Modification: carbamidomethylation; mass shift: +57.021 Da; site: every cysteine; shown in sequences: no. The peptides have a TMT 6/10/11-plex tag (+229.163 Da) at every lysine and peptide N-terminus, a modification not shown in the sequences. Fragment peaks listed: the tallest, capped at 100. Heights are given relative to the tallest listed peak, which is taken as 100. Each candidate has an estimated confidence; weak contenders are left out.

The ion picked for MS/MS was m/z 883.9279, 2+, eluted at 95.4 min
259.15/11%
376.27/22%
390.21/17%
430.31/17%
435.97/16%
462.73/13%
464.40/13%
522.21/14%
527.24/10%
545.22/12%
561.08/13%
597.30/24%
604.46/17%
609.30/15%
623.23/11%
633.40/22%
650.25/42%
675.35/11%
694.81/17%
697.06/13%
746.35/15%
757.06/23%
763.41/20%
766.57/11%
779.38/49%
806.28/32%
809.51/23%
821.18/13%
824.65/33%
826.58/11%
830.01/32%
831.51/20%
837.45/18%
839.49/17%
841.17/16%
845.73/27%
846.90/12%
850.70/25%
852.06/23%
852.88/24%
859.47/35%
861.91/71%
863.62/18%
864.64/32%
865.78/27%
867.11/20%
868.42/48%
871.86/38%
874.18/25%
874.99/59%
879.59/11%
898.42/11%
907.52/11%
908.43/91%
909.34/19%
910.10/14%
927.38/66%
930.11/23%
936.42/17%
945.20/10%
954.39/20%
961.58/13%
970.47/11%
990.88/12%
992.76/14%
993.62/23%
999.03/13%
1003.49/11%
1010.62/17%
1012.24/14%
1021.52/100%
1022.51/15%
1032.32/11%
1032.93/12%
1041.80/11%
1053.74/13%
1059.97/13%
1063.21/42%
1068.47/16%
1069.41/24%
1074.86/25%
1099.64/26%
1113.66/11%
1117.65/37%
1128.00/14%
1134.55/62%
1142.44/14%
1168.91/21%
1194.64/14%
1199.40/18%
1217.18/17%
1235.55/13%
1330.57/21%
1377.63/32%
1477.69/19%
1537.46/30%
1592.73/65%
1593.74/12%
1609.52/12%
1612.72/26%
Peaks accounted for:
633.40	y5
746.35	y6
859.47	y7
430.31	y7²⁺
1117.65	y9
1377.63	y11
390.21	b1
650.25	b3
779.38	b4
908.43	b5
1021.52	b6
1134.55	b7
1235.55	b8
1477.69	b10
1592.73	b11
1003.49	b6-H2O
1330.57	b9-H2O
874.99	precursor-H2O²⁺
909.34	b5 13C
1022.51	b6 13C
1593.74	b11 13C
Peptide candidates: {"CMEEELLTIEDR": "99%"}
PTMs: only the fixed ones
Theoretical neutral mass: 1765.8429 Da
Precursor error: -1.0 ppm
Cleavages seen: 9 of 11
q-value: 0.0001
Species: Homo sapiens

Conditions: Derived from Homo sapiens. The protease used was trypsin. The mass spectrometer used was Orbitrap Fusion Lumos, with CID as the fragmentation method. Fragment m/z values are accurate only to about 0.5.